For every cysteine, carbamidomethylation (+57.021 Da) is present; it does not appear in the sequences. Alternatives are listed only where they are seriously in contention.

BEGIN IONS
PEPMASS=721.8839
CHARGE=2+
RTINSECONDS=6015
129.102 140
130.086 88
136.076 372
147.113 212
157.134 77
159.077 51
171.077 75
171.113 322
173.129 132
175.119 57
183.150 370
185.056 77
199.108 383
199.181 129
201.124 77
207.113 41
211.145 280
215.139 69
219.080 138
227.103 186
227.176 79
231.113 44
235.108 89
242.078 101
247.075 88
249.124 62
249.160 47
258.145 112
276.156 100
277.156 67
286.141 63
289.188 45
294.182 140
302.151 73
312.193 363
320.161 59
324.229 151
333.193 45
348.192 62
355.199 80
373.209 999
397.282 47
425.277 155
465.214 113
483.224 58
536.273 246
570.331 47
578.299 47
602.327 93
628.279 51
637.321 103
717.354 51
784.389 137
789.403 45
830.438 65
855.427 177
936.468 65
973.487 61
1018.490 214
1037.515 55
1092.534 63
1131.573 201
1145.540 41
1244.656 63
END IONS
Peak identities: y1-H2O 129.102; y1-NH3 130.086; Imm-Y 136.076; y1 147.113; a2 171.113; int(PI-CO) 183.150; b2 199.108; int(IL-CO) 199.181; int(YA-CO) 207.113; int(PI) 211.145; int(PE) 227.103; int(IL) 227.176; int(FT-H2O) 231.113; int(YA) 235.108; int(FT) 249.124; int(LY-CO) 249.160; y2-H2O 258.145; y2 276.156; int(LY) 277.156; b3-H2O 294.182; int(AFT-H2O) 302.151; b3 312.193; int(AFT) 320.161; int(PIL) 324.229; int(LYA) 348.192; y3-H2O 355.199; y3 373.209; a4 397.282; b4 425.277; int(YAFT) 483.224; y4 536.273; b5-H2O 570.331; y5 637.321; y6 784.389; y7 855.427; y8 1018.490; y9 1131.573; y10 1244.656
Top hit: TPILYAFTYPEK
Confidence: very high
Lower-ranked matches: none found
Elemental formula: C71H103N13O19 | Calculated mass: 1441.7493 Da | Backbone bonds with an ion: 10 of 11 | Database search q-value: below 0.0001 | Protein's organism: Fusobacterium nucleatum | Neutral mass: 1441.753 Da | Order not fixed by the main ion series: T1-P2

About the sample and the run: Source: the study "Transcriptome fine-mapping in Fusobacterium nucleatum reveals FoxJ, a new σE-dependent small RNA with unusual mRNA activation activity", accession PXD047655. Species: Fusobacterium nucleatum subsp. nucleatum ATCC 23726. Sample conditions: strain: ATCC 23726; material: cells; genome: NZ_CP028109.1. enzyme=trypsin. Fragment spectra were generated by HCD and measured on Orbitrap Fusion.